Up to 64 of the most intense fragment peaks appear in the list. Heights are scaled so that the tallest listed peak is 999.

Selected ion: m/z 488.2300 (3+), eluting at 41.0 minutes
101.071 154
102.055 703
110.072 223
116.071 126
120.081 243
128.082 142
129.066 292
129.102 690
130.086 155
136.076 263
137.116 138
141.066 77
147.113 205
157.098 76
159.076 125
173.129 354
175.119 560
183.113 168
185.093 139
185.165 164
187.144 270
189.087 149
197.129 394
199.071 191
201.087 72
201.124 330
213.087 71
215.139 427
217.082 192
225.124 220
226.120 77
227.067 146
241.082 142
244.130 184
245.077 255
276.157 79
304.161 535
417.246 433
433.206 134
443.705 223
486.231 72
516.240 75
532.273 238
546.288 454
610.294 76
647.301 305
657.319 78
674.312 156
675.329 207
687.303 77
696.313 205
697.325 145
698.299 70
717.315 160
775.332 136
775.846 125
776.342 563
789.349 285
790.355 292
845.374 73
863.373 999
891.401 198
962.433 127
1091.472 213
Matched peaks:
mz,ion
175.119,y(1) +R
304.161,y(2) +E
417.246,y(3) +L
546.288,y(4) +E
675.329,y(5) +E
790.355,y(6) +D
891.401,y(7) +T
962.433,y(8) +A
1091.472,y(9) +E
610.294,y(10)++ +K
696.313,y(12)++ +GN[Deamidated]
129.066,b(2) +AG
657.319,y(5)-H2O
687.303,y(12)-H2O++
227.067,b(3)-NH3
101.071,a(2)
102.055,imm(E)
Putative IDs:
- AGN[Deamidated]KEATDEELER | 60%
- AGNKEATDEELER selected as M+1 | 35%
The extra dalton could be deamidation or an isotope peak.
Source protein: Cullin-4A (CUL4A, Q13619)
Taxon: Homo sapiens
Neutral mass: 1461.668 Da

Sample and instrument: The sample was taken from Homo sapiens. Conditions of this sample: material: prostate tissue, formalin-fixed paraffin-embedded; method: Super-SILAC spike-in standard, SAX fractionation, Q Exactive; extract: whole cell protein extract, FASP digest. Proteins were digested with trypsin. The technique used to fragment the peptides was HCD.